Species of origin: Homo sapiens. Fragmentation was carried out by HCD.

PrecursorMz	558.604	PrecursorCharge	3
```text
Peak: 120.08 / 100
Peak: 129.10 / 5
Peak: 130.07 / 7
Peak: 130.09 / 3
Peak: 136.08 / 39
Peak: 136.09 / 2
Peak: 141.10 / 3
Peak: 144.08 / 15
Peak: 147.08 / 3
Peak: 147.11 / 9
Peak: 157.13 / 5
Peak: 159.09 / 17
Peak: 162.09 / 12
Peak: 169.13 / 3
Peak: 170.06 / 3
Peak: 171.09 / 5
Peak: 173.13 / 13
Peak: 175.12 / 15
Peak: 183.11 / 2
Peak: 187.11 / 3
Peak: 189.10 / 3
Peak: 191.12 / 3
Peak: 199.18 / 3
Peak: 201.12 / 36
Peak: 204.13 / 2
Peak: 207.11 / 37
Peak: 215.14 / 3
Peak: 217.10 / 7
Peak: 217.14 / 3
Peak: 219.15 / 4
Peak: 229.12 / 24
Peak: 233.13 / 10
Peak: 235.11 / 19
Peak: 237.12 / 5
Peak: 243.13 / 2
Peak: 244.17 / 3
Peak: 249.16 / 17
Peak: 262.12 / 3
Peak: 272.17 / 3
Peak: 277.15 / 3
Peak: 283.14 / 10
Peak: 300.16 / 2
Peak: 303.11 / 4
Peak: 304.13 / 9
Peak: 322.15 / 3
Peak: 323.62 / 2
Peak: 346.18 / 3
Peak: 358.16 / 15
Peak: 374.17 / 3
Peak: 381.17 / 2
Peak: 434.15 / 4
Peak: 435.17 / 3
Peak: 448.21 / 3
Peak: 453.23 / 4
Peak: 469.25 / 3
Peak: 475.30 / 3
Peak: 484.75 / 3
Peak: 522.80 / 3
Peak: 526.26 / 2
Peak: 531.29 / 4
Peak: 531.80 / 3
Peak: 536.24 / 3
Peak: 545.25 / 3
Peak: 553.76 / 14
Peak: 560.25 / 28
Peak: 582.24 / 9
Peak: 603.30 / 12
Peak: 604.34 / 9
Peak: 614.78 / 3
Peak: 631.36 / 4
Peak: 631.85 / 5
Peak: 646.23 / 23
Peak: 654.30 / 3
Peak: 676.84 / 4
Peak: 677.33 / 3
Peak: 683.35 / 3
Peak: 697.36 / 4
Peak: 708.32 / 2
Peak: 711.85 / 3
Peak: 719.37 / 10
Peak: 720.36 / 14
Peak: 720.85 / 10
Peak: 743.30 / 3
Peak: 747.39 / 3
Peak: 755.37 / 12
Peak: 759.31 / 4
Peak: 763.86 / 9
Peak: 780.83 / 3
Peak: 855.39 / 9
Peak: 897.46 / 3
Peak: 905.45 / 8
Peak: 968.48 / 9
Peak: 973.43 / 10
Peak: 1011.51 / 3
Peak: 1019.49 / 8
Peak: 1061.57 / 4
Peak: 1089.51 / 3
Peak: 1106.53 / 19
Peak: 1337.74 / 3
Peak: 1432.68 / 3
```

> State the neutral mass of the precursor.
Taking the proton mass 1.00728 off the m/z and then multiplying by 3 gives 1672.790 Da.

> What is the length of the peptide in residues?
It has 14 residues.

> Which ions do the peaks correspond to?
175.12 (y1); 475.30 (y4); 604.34 (y5); 719.37 (y6); 905.45 (y7); 453.23 (y7²⁺); 1019.49 (y8); 1106.53 (y9); 553.76 (y9²⁺); 603.30 (y10²⁺); 676.84 (y11²⁺); 720.36 (y12²⁺); 763.86 (y13²⁺); 235.11 (b2); 1089.51 (y9-NH3); 545.25 (y9-NH3²⁺); 711.85 (y12-NH3²⁺); 217.10 (b2-H2O); 304.13 (b3-H2O); 207.11 (a2); 187.11 (internal-VS); 120.08 (imm. F); 159.09 (imm. W)

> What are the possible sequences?
* FSSFVSNWDEATKR	99%